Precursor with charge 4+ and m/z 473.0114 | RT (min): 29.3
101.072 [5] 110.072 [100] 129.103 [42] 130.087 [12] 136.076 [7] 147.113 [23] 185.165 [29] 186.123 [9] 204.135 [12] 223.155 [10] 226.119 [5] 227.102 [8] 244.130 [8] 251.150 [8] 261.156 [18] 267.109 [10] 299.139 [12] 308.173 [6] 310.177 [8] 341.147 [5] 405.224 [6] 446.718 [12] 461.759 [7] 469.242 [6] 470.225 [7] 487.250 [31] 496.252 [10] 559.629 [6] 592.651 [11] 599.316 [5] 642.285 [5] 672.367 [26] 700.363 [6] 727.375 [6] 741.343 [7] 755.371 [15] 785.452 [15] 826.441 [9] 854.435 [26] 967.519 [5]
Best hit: LVDRDTPGLHIGKPENK
How sure: 99%
Mods: none
Precursor error: -0.1 ppm
Intensity explained: 81%
Source protein: Short/branched chain specific acyl-CoA dehydrogenase, mitochondrial (ACADSB, P45954)
Protein's organism: Homo sapiens
Neutral mass: 1888.016 Da
Assigned peaks: H immonium = 110.07 | y1-H2O = 129.10 | y1-NH3 = 130.09 | y1 = 147.11 | a2 = 185.17 | internal-GK = 186.12 | internal-LH-CO = 223.16 | internal-PE = 227.10 | y4++ = 244.13 | internal-LH = 251.15 | y2 = 261.16 | y5++ = 308.17 | b3-H2O = 310.18 | internal-PEN = 341.15 | internal-PGLH = 405.22 | y8++ = 461.76 | y4-H2O = 469.24 | y4-NH3 = 470.23 | y4 = 487.25 | y15+++ = 559.63 | y16+++ = 592.65 | b5 = 599.32 | y6 = 672.37 | b6 = 700.36 | y7 = 785.45 | a8 = 826.44 | b8 = 854.44 | b9 = 967.52

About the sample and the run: Taxon: Homo sapiens. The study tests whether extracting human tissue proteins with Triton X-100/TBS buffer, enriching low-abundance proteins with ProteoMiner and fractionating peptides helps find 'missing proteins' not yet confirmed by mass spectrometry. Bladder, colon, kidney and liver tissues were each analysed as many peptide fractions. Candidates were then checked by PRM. The sample: material: liver tissue; method: LC-MS/MS, Q Exactive HF. Fragmentation was done with HCD.